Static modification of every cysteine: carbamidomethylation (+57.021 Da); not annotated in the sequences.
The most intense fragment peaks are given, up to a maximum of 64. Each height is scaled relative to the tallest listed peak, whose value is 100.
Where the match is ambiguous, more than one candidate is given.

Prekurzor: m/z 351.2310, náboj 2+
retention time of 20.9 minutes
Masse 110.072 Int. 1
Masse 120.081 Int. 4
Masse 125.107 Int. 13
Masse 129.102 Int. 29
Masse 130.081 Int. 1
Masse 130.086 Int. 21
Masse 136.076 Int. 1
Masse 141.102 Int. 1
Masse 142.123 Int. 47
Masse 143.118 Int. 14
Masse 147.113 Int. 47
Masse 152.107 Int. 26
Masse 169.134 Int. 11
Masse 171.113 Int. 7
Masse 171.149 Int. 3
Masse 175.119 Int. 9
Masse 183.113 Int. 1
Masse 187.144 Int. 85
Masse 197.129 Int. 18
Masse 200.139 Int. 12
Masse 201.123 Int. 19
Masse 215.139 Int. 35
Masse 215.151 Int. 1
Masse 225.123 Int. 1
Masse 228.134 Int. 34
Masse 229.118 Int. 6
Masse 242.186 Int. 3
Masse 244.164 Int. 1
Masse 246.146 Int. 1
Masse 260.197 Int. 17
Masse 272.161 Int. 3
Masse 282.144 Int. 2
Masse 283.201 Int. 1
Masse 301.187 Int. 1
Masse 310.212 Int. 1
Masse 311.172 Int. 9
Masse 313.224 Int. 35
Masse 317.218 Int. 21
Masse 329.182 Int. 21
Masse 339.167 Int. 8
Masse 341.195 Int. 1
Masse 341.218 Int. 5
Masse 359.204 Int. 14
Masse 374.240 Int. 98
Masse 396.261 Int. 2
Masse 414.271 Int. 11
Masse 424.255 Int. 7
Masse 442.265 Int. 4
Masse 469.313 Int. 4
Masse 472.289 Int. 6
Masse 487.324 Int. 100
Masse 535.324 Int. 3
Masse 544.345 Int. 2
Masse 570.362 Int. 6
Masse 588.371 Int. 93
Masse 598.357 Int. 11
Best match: LTIGGIK
Match probability: 99%
Also possible: nothing close
Mods: none
Bond coverage: 6 of 6
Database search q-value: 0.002
Protein match: Napsin-A (NAPSA, O96009)
Taxon: Homo sapiens
Stretches of unproven order: none
Annotated peaks:
- y1-H2O, 129.102
- y1-NH3, 130.086
- internal IG-CO, 143.118
- y1, 147.113
- internal IG, 171.113
- a2, 187.144
- b2-H2O, 197.129
- b2, 215.139
- internal IGG, 228.134
- y2-H2O, 242.186
- y5 2+, 244.164
- y2, 260.197
- internal TIG, 272.161
- b3-H2O, 310.212
- y3, 317.218
- internal TIGG, 329.182
- internal IGGI, 341.218
- y4, 374.240
- a5, 414.271
- b5-H2O, 424.255
- b5, 442.265
- y5, 487.324
- y6-H2O, 570.362
- y6, 588.371

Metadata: The biological material was derived from Homo sapiens. The sample: material: sputum. Proteins were cut into peptides with trypsin. Acquisition instrument: Q Exactive HF.